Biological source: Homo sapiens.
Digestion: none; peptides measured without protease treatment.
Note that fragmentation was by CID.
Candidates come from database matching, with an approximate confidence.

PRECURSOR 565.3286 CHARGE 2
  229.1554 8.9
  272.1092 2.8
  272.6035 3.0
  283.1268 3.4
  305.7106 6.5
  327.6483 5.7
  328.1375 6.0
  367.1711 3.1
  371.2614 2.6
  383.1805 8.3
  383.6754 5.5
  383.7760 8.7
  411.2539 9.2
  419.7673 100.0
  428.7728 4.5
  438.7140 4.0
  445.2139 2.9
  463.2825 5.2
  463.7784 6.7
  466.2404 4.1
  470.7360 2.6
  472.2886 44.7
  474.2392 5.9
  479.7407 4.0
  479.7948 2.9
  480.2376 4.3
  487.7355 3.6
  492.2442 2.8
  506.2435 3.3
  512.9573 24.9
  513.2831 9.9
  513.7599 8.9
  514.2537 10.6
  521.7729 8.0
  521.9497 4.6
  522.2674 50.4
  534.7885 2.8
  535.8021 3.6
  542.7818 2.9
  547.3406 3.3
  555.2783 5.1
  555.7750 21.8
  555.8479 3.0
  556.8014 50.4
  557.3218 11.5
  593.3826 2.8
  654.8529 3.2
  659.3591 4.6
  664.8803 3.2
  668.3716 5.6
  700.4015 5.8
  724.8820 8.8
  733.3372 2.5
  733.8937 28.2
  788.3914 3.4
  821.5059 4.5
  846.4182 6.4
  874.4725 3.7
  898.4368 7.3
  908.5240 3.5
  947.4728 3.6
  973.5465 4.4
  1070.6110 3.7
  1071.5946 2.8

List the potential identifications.
RVVVRIDSW
Match probability: 99%

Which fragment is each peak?
419.7673 -> b7²⁺, 411.2539 -> b7-NH3²⁺, 305.7106 -> b5²⁺, 463.2825 -> b8²⁺, 821.5059 -> b7-NH3, 973.5465 -> y8, 874.4725 -> y7, 908.5240 -> b8-NH3, 593.3826 -> b5-NH3

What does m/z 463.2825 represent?
m/z 463.2825 is labelled b8²⁺, which refers to the first 8 residues (RVVVRIDS), charge 2+.